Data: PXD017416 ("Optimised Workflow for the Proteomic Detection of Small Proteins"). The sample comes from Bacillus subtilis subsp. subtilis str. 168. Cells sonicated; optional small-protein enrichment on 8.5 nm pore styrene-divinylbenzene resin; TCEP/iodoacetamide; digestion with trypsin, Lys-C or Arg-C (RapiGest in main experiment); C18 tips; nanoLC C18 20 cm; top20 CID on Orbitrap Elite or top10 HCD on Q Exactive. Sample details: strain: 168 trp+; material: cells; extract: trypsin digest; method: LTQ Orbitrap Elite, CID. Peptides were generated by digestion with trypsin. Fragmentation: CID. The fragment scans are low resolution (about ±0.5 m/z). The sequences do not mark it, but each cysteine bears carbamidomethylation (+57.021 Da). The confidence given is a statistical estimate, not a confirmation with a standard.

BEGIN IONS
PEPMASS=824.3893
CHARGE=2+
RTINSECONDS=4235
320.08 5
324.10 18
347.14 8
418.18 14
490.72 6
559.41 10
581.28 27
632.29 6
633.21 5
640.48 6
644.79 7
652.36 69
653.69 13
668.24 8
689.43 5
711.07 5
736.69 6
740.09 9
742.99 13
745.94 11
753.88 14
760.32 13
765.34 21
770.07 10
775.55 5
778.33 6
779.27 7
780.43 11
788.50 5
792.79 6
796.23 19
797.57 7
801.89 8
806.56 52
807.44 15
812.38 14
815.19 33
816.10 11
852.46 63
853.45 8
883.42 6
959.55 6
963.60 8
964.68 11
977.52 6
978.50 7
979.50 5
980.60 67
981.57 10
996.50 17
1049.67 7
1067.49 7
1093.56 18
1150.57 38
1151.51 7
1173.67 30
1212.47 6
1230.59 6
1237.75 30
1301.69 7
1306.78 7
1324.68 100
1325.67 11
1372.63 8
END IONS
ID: YCSSGLQSIAYAAEK
Assignment confidence: 0.99
Elemental formula: C71H110N18O25S
Precursor mass error: +1.8 ppm
Share of listed intensity explained: 67%
Bonds covered: 13 of 14
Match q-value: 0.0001
Observed mass: 1646.764 Da
Stretches of unproven order: E14-K15
Peak identities: 324.10 -> b2 | 347.14 -> y3 | 418.18 -> y4 | 490.72 -> y9 2+ | 581.28 -> y5 | 652.36 -> y6 | 668.24 -> b6 | 742.99 -> y14 2+ | 765.34 -> y7 | 778.33 -> b7-H2O | 779.27 -> b7-NH3 | 796.23 -> b7 | 815.19 -> precursor-H2O 2+ | 852.46 -> y8 | 853.45 -> y8 13C | 883.42 -> b8 | 978.50 -> b9-H2O | 980.60 -> y9 | 981.57 -> y9 13C | 996.50 -> b9 | 1067.49 -> b10 | 1093.56 -> y10 | 1150.57 -> y11 | 1151.51 -> y11 13C | 1212.47 -> b11-H2O | 1230.59 -> b11 | 1237.75 -> y12 | 1301.69 -> b12 | 1306.78 -> y13-H2O | 1324.68 -> y13 | 1325.67 -> y13 13C | 1372.63 -> b13